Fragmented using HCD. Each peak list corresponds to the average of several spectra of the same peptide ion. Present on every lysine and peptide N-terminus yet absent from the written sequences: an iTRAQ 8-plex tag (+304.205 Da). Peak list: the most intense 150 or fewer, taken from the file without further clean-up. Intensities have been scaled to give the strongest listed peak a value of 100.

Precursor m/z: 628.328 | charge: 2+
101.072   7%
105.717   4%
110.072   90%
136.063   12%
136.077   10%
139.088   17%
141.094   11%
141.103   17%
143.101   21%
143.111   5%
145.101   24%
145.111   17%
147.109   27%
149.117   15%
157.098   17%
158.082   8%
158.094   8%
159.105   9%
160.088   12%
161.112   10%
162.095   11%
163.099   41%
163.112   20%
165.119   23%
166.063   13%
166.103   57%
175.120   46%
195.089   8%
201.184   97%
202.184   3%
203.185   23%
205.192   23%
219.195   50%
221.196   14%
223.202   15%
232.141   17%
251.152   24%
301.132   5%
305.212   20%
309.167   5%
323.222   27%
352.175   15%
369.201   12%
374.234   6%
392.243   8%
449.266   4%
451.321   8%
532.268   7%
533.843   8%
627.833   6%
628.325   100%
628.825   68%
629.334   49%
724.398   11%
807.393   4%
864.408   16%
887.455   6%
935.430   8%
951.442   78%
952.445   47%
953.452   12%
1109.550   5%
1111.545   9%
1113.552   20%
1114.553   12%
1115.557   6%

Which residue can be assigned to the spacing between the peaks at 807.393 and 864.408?
A difference of 57.015 is observed; it matches glycine (G), residue mass 57.021.

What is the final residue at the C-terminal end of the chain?
R, arginine.

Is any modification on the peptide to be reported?
Negative.

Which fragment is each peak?
101.072: immonium Q | 110.072: immonium H | 136.077: immonium Y | 158.094: y1-NH3 | 175.120: y1 | 232.141: y2 | 305.212: whole tag | 352.175: y3-NH3 | 369.201: y3 | 392.243: b1 | 449.266: b2 | 532.268: y4 | 628.325: p++ | 628.825: p++ M+1 | 629.334: p++ M+2 | 724.398: b4 | 807.393: y6 | 864.408: y7 | 887.455: b5

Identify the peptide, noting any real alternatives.
* SGFQYHGR (confidence 99%)

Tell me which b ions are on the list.
b1, b2, b4 and b5.

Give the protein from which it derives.
Large ribosomal subunit protein uL18 (rplR, P0C018), residues 95 to 102.